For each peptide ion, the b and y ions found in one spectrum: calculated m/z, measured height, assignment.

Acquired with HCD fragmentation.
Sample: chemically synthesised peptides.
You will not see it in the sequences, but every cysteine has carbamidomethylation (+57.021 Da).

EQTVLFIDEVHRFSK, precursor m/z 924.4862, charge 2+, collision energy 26
1277.664 [100] y10
1130.595 [76] y9
1017.511 [67] y8
1390.748 [63] y11
902.484 [58] y7
795.936 [51] y13 2+
674.373 [46] y5
851.433 [37] b14 2+
571.309 [33] b5
807.917 [30] b13 2+
258.108 [30] b2
359.156 [28] b3
458.225 [27] b4
859.965 [26] y14 2+
745.412 [22] y12 2+
537.314 [22] y4
718.377 [20] b6
773.442 [18] y6
381.213 [16] y3
734.383 [15] b12 2+
695.878 [14] y11 2+
946.488 [13] b8
147.113 [12] y1
565.801 [12] y9 2+

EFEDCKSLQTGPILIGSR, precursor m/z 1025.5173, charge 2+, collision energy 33
1241.721 [100] y12
913.547 [63] y9
1041.605 [57] y10
812.499 [47] y8
319.172 [45] y3
1154.689 [44] y11
432.257 [25] y4
545.341 [22] y5
755.477 [20] y7
1369.816 [17] y13
765.427 [13] y14 2+
175.119 [12] y1
896.345 [10] b7
277.118 [10] b2
685.412 [7] y13 2+
1529.847 [7] y14
521.188 [6] b4
822.941 [5] y15 2+
1009.430 [5] b8
681.218 [5] b5
1644.874 [5] y15
887.462 [4] y16 2+
262.151 [4] y2
406.161 [4] b3
809.313 [4] b6
960.996 [3] y17 2+
658.425 [3] y6
1137.488 [2] b9
1773.916 [2] y16

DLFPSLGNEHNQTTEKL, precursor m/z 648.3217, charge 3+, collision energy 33
229.118 [100] b2
784.389 [44] y14 2+
132.102 [44] y1
260.197 [39] y2
735.863 [19] y13 2+
591.335 [12] y5
692.347 [12] y12 2+
635.805 [12] y11 2+
833.436 [9] y7
389.239 [8] y3
490.287 [7] y4
970.495 [7] y8
376.187 [6] b3
857.923 [4] y15 2+
1270.602 [4] y11

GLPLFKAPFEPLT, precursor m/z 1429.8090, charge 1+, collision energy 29
727.450 [100] b7
1100.614 [37] b10
528.318 [21] b5
774.403 [16] y7
703.366 [14] y6
1259.703 [13] y11
330.202 [11] y3
902.498 [9] y8
1310.751 [9] b12
381.250 [8] b4
656.413 [7] b6
268.166 [6] b3
1049.567 [5] y9
971.571 [4] b9
824.503 [3] b8

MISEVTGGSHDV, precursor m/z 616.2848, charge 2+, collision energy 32
987.438 [100] y10
672.295 [62] y7
245.132 [38] b2
771.363 [33] y8
571.247 [31] y6
370.172 [21] y3
900.406 [12] y9
332.164 [11] b3
514.226 [10] y5
1100.522 [9] y11
461.206 [8] b4
457.204 [7] y4
560.275 [2] b5
336.651 [2] y7 2+
661.323 [1] b6
386.185 [1] y8 2+

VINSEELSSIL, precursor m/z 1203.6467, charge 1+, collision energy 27
785.404 [100] b7
672.320 [88] b6
872.436 [47] b8
543.277 [40] b5
1072.552 [20] b10
959.468 [19] b9

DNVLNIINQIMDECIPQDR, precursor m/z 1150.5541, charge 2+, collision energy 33
515.257 [100] y4
329.146 [42] b3
230.077 [35] b2
669.357 [32] b6
917.415 [30] y7
175.119 [26] y1
788.372 [11] y6
1163.482 [10] y9
1631.752 [10] y13
442.230 [10] b4
556.273 [9] b5
1032.442 [8] y8